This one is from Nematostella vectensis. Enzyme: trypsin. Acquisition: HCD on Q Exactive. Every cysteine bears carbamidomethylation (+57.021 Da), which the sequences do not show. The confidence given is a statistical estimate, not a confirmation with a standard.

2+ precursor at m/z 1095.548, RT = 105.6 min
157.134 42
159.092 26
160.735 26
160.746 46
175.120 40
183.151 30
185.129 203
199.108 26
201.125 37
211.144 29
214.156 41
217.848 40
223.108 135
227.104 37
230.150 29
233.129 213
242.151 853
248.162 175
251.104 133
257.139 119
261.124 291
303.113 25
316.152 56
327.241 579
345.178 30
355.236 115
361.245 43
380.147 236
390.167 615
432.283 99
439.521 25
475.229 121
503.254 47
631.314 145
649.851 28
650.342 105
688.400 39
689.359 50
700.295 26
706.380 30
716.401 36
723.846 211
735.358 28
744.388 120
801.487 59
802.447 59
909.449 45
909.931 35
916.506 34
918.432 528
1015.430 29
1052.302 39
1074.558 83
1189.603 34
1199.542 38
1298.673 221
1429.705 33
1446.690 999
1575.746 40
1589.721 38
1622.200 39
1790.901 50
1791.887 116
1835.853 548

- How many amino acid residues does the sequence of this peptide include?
  20 residues long.

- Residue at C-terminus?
  That is lysine (K).

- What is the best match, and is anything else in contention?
  IAGIPYEPCDSADLQQAITK (99%)

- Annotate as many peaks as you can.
  248.162: y2 | 361.245: y3 | 432.283: y4 | 688.400: y6 | 801.487: y7 | 916.506: y8 | 1189.603: y11 | 1446.690: y13 | 723.846: y13^2 | 1575.746: y14 | 1835.853: y16 | 918.432: y16^2 | 185.129: b2 | 242.151: b3 | 355.236: b4 | 744.388: b7 | 230.150: y2-H2O | 909.931: y16-NH3^2 | 157.134: a2 | 214.156: a3 | 327.241: a4 | 716.401: a7 | 183.151: int. IP-CO | 199.108: int. EP-CO | 211.144: int. IP | 227.104: int. EP | 233.129: int. PY-CO | 261.124: int. PY | 390.167: int. PYE | 503.254: int. IPYE

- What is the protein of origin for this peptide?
  Dystroglycan 1 (NEMVEDRAFT_v1g244701, A7SEJ5), residues 927 to 946.

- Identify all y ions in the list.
  y2, y3, y4, y6, y7, y8, y11, y13, y14 and y16.

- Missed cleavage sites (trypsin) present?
  No site was missed.